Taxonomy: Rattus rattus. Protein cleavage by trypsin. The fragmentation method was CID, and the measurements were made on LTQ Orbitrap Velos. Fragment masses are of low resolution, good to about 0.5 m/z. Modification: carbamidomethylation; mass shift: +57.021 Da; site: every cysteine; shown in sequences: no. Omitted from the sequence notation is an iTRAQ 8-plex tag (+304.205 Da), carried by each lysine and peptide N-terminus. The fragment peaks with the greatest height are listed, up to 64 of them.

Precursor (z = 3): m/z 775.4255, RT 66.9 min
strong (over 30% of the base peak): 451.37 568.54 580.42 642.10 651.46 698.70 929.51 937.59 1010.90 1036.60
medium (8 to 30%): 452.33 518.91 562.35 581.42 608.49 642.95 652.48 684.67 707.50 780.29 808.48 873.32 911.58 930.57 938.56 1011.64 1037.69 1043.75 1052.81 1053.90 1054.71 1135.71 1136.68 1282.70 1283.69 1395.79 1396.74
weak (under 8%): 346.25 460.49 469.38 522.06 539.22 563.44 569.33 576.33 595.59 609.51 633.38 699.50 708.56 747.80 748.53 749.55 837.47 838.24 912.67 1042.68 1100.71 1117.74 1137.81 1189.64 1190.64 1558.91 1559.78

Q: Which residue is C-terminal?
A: K, that is, lysine.

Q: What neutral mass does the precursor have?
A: It comes to 2323.255 Da, via (m/z − 1.00728) × 3.

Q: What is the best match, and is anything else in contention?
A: {"FGVVTEVVM(ox)IYDAEK": "99%"}

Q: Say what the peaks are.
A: y1 +K 451.37; y2 +E 580.42; y3 +A 651.46; y5 +YD 929.51; y6 +I 1042.68; y6^2 522.06; y7 +M(ox) 1189.64; y7^2 595.59; b3 +FGV 608.49; b4 +V 707.50; b5 +T 808.48; b7 +EV 1036.60; b7^2 518.91; b8 +V 1135.71; b8^2 568.54; b9 +M(ox) 1282.70; b9^2 642.10; b10 +I 1395.79; b10^2 698.70; b11 +Y 1558.91; b11^2 780.29; b12^2 +D 837.47; b13^2 +A 873.32; y2-H2O 562.35; y4-H2O 748.53; y5-H2O 911.58; b8-H2O 1117.74; b6 or b14^2 937.59; y2 iso1 581.42; b3 iso1 609.51; y3 iso1 652.48; b4 iso1 708.56; y5-H2O iso1 912.67; y5 iso1 930.57; b7 iso1 1037.69; b8 iso1 1136.68; y7 iso1 1190.64; b9 iso1 1283.69; b10 iso1 1396.74

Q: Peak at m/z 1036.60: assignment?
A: The signal at m/z 1036.60 corresponds to b7, namely the first 7 residues (FGVVTEV), charge 1+.